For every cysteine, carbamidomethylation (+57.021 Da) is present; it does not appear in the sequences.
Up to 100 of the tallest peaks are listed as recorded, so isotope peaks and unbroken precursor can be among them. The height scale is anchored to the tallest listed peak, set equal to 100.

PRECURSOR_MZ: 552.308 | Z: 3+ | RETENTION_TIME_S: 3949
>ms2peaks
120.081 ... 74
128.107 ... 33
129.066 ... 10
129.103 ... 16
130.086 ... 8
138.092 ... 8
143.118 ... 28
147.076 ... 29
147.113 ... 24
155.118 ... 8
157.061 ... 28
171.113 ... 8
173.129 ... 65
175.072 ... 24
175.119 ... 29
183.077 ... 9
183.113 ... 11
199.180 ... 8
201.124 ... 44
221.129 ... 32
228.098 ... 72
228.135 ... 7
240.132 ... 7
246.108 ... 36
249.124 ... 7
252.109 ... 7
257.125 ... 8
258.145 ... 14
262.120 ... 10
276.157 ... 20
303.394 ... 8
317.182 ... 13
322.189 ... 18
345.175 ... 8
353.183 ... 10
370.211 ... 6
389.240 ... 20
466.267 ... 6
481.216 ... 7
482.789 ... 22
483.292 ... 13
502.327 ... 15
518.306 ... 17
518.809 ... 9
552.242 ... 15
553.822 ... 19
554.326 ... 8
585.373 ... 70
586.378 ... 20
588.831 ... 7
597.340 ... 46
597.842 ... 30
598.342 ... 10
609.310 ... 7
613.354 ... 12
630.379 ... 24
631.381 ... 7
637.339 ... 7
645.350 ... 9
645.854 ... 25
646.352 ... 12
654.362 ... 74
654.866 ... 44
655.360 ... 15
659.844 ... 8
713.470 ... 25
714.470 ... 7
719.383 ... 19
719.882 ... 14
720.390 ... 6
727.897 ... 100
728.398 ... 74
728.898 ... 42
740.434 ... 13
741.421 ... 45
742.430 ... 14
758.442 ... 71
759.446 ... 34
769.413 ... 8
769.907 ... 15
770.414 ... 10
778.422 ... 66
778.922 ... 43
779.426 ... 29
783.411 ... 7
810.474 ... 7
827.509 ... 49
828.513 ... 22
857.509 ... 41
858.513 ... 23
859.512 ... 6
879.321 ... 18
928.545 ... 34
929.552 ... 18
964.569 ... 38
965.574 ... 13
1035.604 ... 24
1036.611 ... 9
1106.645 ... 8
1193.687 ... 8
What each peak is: 727.90 [y13++]; 654.36 [y12++]; 120.08 [Imm-F]; 728.40 [y13++ M+1]; 585.37 [y5+]; 778.42 [y14++]; 173.13 [a2+]; 827.51 [y7+]; 597.34 [y11++]; 654.87 [y12++ M+1]; 201.12 [b2+]; 778.92 [y14++ M+1]; 728.90 [y13++ M+2]; 964.57 [y8+]; 221.13 [TF-CO internal]; 597.84 [y11++ M+1]; 175.12 [y1+]; 779.43 [y14++ M+2]; 713.47 [y6+]; 645.85 [y12-NH3++]; 1035.60 [y9+]; 828.51 [y7+ M+1]; 482.79 [y8++]; 586.38 [y5+ M+1]; 719.38 [y13-NH3++]; 518.31 [y9++]; 769.91 [y14-NH3++]; 719.88 [y13-NH3++ M+1]; 965.57 [y8+ M+1]; 483.29 [y8++ M+1]; 646.35 [y12-NH3++ M+1]; 183.11 [b2-H2O+]; 262.12 [FN internal]; 598.34 [y11++ M+2]; 770.41 [y14-NH3++ M+1]; 1036.61 [y9+ M+1]; 518.81 [y9++ M+1]; 1193.69 [y11+]; 1106.65 [y10+]; 769.41 [y14-H2O++]; 714.47 [y6+ M+1]; 588.83 [y11-NH3++]; 252.11 [HN internal]; 249.12 [TF internal]; 720.39 [y13-NH3++ M+2]
Hits:
- VTFNSAAHNKPSLIR (prob. 99%)
Modifications: none | Chemical formula: C73H119N23O21 | Calculated mass: 1653.8951 Da | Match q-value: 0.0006 | Taxon: Homo sapiens | Measured neutral mass: 1653.902 Da | Cleavage: one end was not made by the enzyme | Residues whose order the peaks leave open: P11-I14

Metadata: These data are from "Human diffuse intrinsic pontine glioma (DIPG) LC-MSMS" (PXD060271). Organism of origin: Homo sapiens. Enzymatic digestion was performed using trypsin. The instrument in this experiment was Q Exactive HF; ions were fragmented by HCD.